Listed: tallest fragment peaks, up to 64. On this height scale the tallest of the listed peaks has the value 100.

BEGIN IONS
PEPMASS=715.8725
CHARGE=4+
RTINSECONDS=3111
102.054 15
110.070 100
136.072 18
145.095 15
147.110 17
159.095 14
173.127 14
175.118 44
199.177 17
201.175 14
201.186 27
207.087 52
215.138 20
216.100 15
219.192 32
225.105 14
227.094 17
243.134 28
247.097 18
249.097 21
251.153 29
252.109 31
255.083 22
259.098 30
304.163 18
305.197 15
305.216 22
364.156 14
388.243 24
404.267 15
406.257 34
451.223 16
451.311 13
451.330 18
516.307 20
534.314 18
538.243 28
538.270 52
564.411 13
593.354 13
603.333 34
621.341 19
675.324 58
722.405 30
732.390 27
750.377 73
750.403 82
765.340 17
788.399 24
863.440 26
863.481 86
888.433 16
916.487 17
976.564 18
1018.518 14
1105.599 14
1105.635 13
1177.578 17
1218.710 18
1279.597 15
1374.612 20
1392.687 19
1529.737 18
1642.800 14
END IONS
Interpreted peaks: 102.054 (immonium E), 110.070 (immonium H), 175.118 (y1), 215.138 (int EI-CO), 243.134 (int EI), 252.109 (int HN), 304.163 (y2), 406.257 (b1), 451.223 (y3), 516.307 (b2-H2O), 534.314 (b2), 538.270 (y4), 593.354 (a3), 603.333 (b3-H2O), 621.341 (b3), 675.324 (y5), 732.390 (b4-H2O), 750.403 (b4), 765.340 (y12^2), 788.399 (y6), 863.481 (b5), 976.564 (b6), 1105.599 (b7), 1218.710 (b8), 1374.612 (y11-H2O), 1642.800 (y13)
Best hit: [iTRAQ8plex]-TQSEIIEILHNTC[Carbamidomethyl]TQLHSFER
Estimated confidence: confident, 99%
Not ruled out: none in contention
Chemical formula: C116[13C]7H198N35[15N]O40S | Theoretical neutral mass: 2859.4492 Da | Matched intensity: 51% | Bonds covered: 15 of 20 | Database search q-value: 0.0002

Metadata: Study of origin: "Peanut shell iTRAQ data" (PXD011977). Sampled organism(s): Arachis hypogaea. Recorded for this sample: run type: fraction series; material: shell; extract: high-pH reversed-phase peptide fraction; itraq channels: mixed treatment conditions. Digestion was done with trypsin. Instrument | TripleTOF 5600.